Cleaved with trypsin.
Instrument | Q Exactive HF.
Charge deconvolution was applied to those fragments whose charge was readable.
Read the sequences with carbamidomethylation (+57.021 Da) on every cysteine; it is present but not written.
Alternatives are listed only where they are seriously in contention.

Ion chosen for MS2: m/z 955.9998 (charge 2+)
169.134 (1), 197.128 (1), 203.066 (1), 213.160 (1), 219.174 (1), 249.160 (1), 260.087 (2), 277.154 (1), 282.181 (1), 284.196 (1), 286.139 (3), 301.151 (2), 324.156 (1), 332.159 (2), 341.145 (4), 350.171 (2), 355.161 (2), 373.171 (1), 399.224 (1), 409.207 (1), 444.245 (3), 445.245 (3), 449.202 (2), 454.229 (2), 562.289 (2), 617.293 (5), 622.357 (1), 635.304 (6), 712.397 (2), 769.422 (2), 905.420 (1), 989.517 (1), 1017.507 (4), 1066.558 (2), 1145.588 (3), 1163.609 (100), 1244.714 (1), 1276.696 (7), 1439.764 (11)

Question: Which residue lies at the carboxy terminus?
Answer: Lysine, written K.

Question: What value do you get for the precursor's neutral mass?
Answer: 1909.985 Da, the result of (m/z minus 1.00728) times 2.

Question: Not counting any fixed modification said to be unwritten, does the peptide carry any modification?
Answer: Nope.

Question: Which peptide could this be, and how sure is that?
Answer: {"LGDSVYLPPEAFTFNIK": 0.99}

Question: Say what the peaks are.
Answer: DS internal (203.066), YL-28 internal (249.160), GDS internal (260.087), YL internal (277.154), b_3 (286.139), PPE internal (324.156), SVY-18 internal (332.159), SVY internal (350.171), b_4-18 (355.161), b_4 (373.171), EAFT internal (449.202), b_5-18 (454.229), b_6-18 (617.293), y_5 (622.357), b_6 (635.304), y_6 (769.422), y_9 (1066.558), y_10-18 (1145.588), y_10 (1163.609), y_11 (1276.696), y_12 (1439.764)